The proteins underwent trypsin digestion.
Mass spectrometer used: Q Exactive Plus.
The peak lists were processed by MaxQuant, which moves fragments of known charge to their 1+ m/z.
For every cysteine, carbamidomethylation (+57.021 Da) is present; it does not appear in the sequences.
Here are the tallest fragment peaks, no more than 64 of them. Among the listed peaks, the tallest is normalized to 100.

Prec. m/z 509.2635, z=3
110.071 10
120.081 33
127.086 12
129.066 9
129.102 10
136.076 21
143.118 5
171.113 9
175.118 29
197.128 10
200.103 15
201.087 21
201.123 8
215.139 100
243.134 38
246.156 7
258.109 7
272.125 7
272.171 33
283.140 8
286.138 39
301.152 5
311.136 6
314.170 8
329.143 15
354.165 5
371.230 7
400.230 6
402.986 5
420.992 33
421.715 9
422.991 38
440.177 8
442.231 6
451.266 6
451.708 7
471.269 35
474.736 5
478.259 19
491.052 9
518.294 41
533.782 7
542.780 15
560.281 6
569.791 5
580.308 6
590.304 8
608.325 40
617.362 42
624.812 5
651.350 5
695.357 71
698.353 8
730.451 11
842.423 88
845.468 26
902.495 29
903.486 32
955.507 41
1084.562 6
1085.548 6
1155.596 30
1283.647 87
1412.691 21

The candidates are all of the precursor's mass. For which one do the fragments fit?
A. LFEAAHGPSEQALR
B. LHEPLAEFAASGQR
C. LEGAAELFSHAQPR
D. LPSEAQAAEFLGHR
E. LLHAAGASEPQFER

Result: C, LEGAAELFSHAQPR.

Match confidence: confident
Peak identities: 215.139: a2 | 842.423: y7 | 1283.647: y12 | 695.357: y6 | 955.507: y8 | 608.325: y5 | 243.134: b2 | 471.269: y4 | 120.081: F immonium | 272.171: y2 | 1155.596: y10 | 175.118: y1 | 1412.691: y13 | 201.087: internal AE | 478.259: y8^2 | 329.143: internal EGAA | 200.103: internal AQ | 542.780: y9^2 | 110.071: H immonium | 129.066: internal GA | 421.715: y7^2 | 314.170: internal AEL | 258.109: internal EGA | 272.125: internal AAE | 400.230: y3 | 442.231: b5 | 1084.562: y9 | 569.791: y10-NH3^2